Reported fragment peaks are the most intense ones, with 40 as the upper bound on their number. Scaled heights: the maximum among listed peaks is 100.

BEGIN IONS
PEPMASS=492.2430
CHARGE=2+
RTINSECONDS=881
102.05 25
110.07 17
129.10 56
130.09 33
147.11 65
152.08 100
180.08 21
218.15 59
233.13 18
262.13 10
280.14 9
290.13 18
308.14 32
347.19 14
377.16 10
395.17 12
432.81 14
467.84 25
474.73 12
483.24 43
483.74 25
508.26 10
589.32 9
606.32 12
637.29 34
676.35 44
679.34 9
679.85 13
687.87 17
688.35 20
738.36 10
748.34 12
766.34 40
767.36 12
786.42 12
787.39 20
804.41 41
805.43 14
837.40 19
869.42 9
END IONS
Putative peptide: [+42.0106]-HQSIEEAK
Confidence in the match: high
PTMs: acetylation on the N-terminus
Mass error: -0.5 ppm
Backbone bonds with an ion: 6 of 7
Species: Homo sapiens
Order taken from the database: I4-E5
Assignments: 152.08 -> a1, 147.11 -> y1, 218.15 -> y2, 129.10 -> y1-H2O, 676.35 -> y6, 483.24 -> prec-H2O^2, 804.41 -> y7, 766.34 -> b6, 637.29 -> b5, 130.09 -> y1-NH3, 308.14 -> b2, 102.05 -> immonium E, 180.08 -> b1, 290.13 -> b2-H2O, 110.07 -> immonium H, 347.19 -> y3, 395.17 -> b3, 377.16 -> b3-H2O, 280.14 -> a2, 589.32 -> y5

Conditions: Source species: Homo sapiens. The peptides result from digestion with trypsin. Fragmentation mode: HCD.